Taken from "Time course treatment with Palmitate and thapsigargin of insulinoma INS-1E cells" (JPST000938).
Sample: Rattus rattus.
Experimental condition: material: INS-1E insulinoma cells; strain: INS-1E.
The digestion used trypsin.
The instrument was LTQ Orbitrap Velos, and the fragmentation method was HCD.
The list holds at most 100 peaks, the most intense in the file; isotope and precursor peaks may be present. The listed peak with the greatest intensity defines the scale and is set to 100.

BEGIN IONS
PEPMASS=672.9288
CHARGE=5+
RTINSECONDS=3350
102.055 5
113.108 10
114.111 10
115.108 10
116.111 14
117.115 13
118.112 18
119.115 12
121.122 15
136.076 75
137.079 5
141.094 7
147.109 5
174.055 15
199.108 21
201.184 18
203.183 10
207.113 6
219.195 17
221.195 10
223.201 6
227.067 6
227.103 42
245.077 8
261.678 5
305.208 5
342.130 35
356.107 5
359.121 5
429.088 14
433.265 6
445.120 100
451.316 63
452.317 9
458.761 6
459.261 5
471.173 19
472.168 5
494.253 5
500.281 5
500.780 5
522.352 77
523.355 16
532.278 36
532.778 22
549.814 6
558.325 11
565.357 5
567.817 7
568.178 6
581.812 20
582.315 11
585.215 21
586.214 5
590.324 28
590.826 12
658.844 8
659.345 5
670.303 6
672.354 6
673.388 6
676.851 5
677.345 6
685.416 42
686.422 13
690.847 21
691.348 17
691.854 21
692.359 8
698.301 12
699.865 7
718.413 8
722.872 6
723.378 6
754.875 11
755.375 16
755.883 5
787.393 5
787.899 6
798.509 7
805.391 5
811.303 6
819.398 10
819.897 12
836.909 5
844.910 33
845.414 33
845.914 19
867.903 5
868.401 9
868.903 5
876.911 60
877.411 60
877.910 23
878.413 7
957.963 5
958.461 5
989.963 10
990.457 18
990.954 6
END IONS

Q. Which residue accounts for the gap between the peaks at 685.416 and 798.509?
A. Gap: 113.093 | Match: leucine or isoleucine (L/I) | Residue mass: 113.084

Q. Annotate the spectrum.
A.
ion	m/z
y1 +K(+304.21)	451.316
y2 +A	522.352
y2(2+)	261.678
y3 +Y	685.416
y4 +L	798.509
y9(2+)	691.854
b1 +(+304.21)-Q	433.265
b3 +RE	718.413
b5(2+) +PT	458.761
b6(2+) +M(+15.99)	532.278
b7(2+) +V	581.812
b8(2+) +W(+31.99)	690.847
b9(2+) +Q	754.875
b10(2+) +E	819.398
b11(2+) +D	876.911
b13(2+) +PE	989.963
b11-18(2+)	867.903
b11-17(2+)	868.401
internal-PT	199.108
internal-ED-18	227.067
internal-EP	227.103
internal-ED	245.077
internal-EDP	342.130
internal-DEN	359.121
internal-EDPE	471.173
internal-PEDEN	585.215
internal-PEDENL	698.301
E immonium	102.055
Y immonium	136.076
intact tag	305.208
reporter ion	113.108
reporter ion	114.111
reporter ion	115.108
reporter ion	116.111
reporter ion	117.115
reporter ion	118.112
reporter ion	119.115
reporter ion	121.122
Y immonium isotope	137.079
y1 isotope	452.317
b5(2+) isotope	459.261
internal-EDPE isotope	472.168
y2 isotope	523.355
b6(2+) isotope	532.778
b7(2+) isotope	582.315
internal-PEDEN isotope	586.214
y3 isotope	686.422
b8(2+) isotope	691.348
y9(2+) isotope	692.359
b9(2+) isotope	755.375
b9(2+) 2nd isotope	755.883
b10(2+) isotope	819.897
b11-17(2+) isotope	868.903
b11(2+) isotope	877.411
b11(2+) 2nd isotope	877.910
b11(2+) 3rd isotope	878.413
b13(2+) isotope	990.457
b13(2+) 2nd isotope	990.954

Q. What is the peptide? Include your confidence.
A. (+304.21)-QREPTM(+15.99)VW(+31.99)QEDPEPEDENLYAK(+304.21)
Reliability: high
Other possibilities: none close

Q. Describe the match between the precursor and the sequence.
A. The m/z calculates to 672.9288, so the error is 0.0 ppm.

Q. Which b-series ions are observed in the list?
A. b1, b3, b5, b6, b7, b8, b9, b10, b11 and b13.

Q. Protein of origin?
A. NADH dehydrogenase [ubiquinone] 1 beta subcomplex subunit 11, mitochondrial (Ndufb11, A6JZT7, Rattus norvegicus), residues 46 to 67.

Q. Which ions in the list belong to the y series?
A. y1, y2, y3, y4 and y9.